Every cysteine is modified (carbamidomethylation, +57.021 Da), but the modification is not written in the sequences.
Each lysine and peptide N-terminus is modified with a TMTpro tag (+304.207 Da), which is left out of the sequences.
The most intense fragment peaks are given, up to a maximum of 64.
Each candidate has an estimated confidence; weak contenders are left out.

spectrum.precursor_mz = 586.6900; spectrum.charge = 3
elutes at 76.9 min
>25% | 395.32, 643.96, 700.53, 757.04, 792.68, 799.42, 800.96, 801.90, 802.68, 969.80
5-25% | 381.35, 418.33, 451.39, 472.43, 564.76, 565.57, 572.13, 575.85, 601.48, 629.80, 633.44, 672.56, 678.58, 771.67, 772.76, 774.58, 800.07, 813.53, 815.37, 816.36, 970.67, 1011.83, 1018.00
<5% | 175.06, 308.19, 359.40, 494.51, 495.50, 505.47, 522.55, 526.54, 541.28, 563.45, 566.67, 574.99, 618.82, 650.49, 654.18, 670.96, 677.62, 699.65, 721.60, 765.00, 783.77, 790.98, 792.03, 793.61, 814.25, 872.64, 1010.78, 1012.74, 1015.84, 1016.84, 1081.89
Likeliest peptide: LSQRPTVAELLAR
Confidence: 99%
Modifications: only the fixed ones
Chemical formula: C71[13C]7H137N21[15N]2O22
Theoretical neutral mass: 1757.0484 Da
Precursor mass error: -0.1 ppm
Intensity explained: 36%
Bond coverage: 12 of 12
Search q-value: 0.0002
Protein match: Phosphatase and actin regulator 4 (PHACTR4, Q8IZ21)
Organism: Homo sapiens
Order taken from the database: none
Peak labels:
y3+ 359.40
b4++ 395.32
b1+ 418.33
y4+ 472.43
b6++ 494.51
b2+ 505.47
y10++ 563.45
y5+ 601.48
b3+ 633.44
b9++ 643.96
y12++ 670.96
y6+ 672.56
b10++ 700.53
b11++ 757.04
y7+ 771.67
b12++ 792.68
y8+ 872.64
y9+ 969.80
y9+ iso1 970.67

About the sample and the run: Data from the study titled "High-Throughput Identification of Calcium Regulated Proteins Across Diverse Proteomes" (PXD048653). The sample material stems from Homo sapiens. HEK293T lysate mixed with EGTA, CaCl2, MgCl2 or both, heated 42-62 °C, soluble fraction collected; reduced, alkylated, SP3 cleanup, LysC/trypsin digestion, TMTpro labelling, fractionation; Orbitrap Eclipse LC-MS/MS. Sample details: strain: HEK293T; material: cell lysate, soluble fraction after heating; treatment: thermal gradient 42-62 °C (PISA). Enzymatic digestion was performed using trypsin. Precursors were fragmented using CID; instrument: Orbitrap Eclipse. Fragment tolerance: 0.5 m/z.